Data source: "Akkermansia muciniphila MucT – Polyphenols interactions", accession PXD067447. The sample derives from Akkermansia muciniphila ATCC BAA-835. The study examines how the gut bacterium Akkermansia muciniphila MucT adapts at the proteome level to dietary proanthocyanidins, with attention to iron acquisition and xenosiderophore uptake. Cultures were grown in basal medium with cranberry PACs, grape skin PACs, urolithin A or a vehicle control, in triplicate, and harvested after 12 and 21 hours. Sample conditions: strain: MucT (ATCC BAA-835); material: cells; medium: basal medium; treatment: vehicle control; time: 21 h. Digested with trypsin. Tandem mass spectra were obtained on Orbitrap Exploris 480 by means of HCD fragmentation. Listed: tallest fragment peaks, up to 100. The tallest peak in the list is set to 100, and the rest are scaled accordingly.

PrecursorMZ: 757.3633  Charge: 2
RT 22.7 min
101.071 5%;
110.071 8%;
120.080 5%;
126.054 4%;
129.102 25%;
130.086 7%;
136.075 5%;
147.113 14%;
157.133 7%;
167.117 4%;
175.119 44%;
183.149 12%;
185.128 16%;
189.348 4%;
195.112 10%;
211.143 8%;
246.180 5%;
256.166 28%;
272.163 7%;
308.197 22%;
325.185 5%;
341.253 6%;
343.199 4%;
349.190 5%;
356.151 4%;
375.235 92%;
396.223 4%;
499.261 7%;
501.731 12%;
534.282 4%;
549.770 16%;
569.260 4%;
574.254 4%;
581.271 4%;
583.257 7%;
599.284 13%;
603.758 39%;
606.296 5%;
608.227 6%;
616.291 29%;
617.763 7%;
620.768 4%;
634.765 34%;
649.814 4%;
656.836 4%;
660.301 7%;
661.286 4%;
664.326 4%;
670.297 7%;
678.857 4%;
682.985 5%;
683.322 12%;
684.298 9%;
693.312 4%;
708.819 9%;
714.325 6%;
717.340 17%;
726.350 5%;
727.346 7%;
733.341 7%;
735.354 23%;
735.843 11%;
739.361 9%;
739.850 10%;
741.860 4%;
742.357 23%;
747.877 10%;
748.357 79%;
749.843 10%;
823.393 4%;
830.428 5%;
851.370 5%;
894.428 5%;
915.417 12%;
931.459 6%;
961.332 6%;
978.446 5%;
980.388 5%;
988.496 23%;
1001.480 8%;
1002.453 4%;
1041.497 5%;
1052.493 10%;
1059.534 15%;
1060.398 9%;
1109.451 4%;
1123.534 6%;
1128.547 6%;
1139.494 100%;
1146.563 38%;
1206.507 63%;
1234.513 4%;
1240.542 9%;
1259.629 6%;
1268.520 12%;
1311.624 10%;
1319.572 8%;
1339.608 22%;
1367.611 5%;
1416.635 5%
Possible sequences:
  PPIPEEHDSYCVK, probability 90%
Error: +13.3 ppm | Cleavages seen: 10 of 12 | Source protein: Uncharacterized protein (Amuc_0283, B2UMR9) | Residues: 47-59 | Protein's organism: Akkermansia muciniphila | Measured neutral mass: 1512.712 Da | Order not shown by the fragments: H7-D8
Marked peaks:
imm(H) 110.071
y1-H2O 129.102
y1-NH3 130.086
imm(Y) 136.075
y1 147.113
a2 167.117
b2 195.112
y2 246.180
b3 308.197
y3 349.190
b9^2+ 501.731
b10-H2O^2+ 574.254
y5-H2O 581.271
b10^2+ 583.257
y5 599.284
y10^2+ 603.758
int PEEHD 608.227
b11^2+ 634.765
y11^2+ 660.301
b12^2+ 684.298
y12^2+ 708.819
precursor-H2O^2+ 748.357
y7 851.370
b8 915.417
b9 1002.453
y9 1109.451
y10 1206.507
b11 1268.520
y11 1319.572
y12 1416.635